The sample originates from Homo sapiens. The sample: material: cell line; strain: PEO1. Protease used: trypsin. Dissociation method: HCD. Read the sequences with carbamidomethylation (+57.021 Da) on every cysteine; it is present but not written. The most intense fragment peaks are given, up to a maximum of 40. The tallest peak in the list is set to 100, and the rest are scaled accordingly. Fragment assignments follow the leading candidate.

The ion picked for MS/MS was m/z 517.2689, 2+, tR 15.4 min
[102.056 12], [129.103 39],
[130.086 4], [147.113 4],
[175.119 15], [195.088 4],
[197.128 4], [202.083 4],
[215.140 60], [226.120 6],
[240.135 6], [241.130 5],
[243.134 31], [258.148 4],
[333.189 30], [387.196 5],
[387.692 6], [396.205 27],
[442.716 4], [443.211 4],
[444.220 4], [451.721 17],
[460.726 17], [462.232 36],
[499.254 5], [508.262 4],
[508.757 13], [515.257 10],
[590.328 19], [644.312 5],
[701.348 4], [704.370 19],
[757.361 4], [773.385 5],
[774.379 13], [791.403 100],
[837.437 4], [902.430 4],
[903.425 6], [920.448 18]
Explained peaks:
imm. E: 102.06
y(1): 175.12
internal SN: 202.08
a(2): 215.14
b(2): 243.13
y(3): 333.19
y(7)-H2O^2: 387.20
y(7)-NH3^2: 387.69
y(7)^2: 396.21
y(4)-H2O: 444.22
y(8)-H2O^2: 451.72
y(8)^2: 460.73
y(4): 462.23
p-H2O^2: 508.26
p-NH3^2: 508.76
y(5): 590.33
b(6): 701.35
y(6): 704.37
y(7)-H2O: 773.39
y(7)-NH3: 774.38
y(7): 791.40
y(8)-H2O: 902.43
y(8)-NH3: 903.43
y(8): 920.45
Proposed sequence: LESNKEGTR, probability 0.99
PTMs: none
Elemental formula: C41H72N14O17
Calculated mass: 1032.5200 Da
Mass error: +3.2 ppm
Protein's organism: Homo sapiens
Neutral mass: 1032.523 Da
Residues the ladder does not order: G7-T8